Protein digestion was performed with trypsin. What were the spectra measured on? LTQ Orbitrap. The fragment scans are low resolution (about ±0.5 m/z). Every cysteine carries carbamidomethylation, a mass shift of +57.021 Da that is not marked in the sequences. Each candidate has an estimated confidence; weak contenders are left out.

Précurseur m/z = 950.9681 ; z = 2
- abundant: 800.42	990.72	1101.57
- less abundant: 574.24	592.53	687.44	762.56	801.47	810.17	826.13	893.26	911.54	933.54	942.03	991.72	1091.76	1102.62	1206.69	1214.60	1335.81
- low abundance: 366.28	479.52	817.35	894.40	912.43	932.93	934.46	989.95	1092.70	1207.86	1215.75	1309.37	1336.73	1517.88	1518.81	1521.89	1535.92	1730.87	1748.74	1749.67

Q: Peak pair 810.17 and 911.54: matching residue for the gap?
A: The gap comes to 101.37. The residue that fits is threonine (T), residue mass 101.05.

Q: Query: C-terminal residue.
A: It is lysine (K).

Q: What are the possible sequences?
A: SYEGEEDTPMGLLLGGVK[Label:13C(6)], probability 0.99

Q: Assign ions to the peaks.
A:
- 366.28: y4
- 479.52: y5
- 592.53: y6
- 762.56: y8
- 990.72: y10
- 1091.76: y11
- 1206.69: y12
- 1335.81: y13
- 1521.89: y15
- 826.13: y16²⁺
- 810.17: b7
- 911.54: b8
- 1309.37: b12
- 1535.92: b14
- 1748.74: b17
- 687.44: y7-H2O
- 893.26: b8-H2O
- 1517.88: b14-H2O
- 1730.87: b17-H2O
- 942.03: precursor-H2O²⁺
- 894.40: b8-H2O iso1
- 912.43: b8 iso1
- 991.72: y10 iso1
- 1092.70: y11 iso1
- 1207.86: y12 iso1
- 1336.73: y13 iso1
- 1518.81: b14-H2O iso1
- 1749.67: b17 iso1